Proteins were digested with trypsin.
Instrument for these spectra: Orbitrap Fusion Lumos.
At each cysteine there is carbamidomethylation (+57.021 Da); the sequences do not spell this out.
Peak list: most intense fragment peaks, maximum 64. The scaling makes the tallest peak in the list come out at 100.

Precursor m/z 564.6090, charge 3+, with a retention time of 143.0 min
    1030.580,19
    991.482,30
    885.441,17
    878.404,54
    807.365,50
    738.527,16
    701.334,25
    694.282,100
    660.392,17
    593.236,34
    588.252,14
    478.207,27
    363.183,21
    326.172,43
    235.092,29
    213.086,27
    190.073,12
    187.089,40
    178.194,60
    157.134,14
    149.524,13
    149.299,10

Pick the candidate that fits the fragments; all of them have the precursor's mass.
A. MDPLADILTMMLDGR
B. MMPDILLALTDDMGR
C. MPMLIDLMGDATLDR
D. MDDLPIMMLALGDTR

Answer: B (MMPDILLALTDDMGR).

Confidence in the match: 99%
Ions assigned: 213.086 [int(PD)], 235.092 [a(2)], 326.172 [int(PDI)], 363.183 [y(3)], 478.207 [y(4)], 588.252 [b(5)], 593.236 [y(5)], 694.282 [y(6)], 701.334 [b(6)], 807.365 [y(7)], 878.404 [y(8)], 991.482 [y(9)]